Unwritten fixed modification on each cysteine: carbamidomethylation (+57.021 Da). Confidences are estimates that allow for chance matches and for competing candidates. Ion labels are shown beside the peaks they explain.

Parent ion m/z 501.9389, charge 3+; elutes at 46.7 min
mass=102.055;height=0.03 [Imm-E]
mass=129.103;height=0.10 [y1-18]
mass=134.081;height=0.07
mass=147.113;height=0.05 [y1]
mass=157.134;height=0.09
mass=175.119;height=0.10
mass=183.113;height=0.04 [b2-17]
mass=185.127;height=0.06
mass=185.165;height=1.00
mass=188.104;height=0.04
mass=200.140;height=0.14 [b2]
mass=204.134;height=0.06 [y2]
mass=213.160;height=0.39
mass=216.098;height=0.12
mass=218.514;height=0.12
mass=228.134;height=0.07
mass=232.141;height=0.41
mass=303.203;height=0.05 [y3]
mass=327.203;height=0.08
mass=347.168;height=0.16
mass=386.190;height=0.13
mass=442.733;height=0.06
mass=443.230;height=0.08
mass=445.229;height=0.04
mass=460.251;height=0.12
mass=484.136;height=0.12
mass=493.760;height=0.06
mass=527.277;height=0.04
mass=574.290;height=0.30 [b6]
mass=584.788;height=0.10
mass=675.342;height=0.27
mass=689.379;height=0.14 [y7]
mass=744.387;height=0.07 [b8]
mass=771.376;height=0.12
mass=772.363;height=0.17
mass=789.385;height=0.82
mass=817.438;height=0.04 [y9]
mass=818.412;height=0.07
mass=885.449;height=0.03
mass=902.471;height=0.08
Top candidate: KAASTDLGAGETVVGK
How sure: probable, 90%
Close rivals: none close
PTMs: none; Molecular formula: C63H110N18O24; Intensity explained: 17%; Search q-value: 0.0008; Source protein: R3H domain-containing protein 1 (R3HDM1, Q15032); Organism: Homo sapiens; Neutral mass: 1502.795 Da; Residues the ladder does not order: K1-A2, A3-D6, G10-V13

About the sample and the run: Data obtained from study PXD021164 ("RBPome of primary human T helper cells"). Material from Homo sapiens was analysed. Recorded for this sample: material: induced regulatory CD4+ T cells; treatment: UV crosslinking; extract: oligo-dT RNA interactome capture eluate, RNase treated. The enzyme used for digestion was trypsin. Data were collected with HCD fragmentation on Q Exactive HF.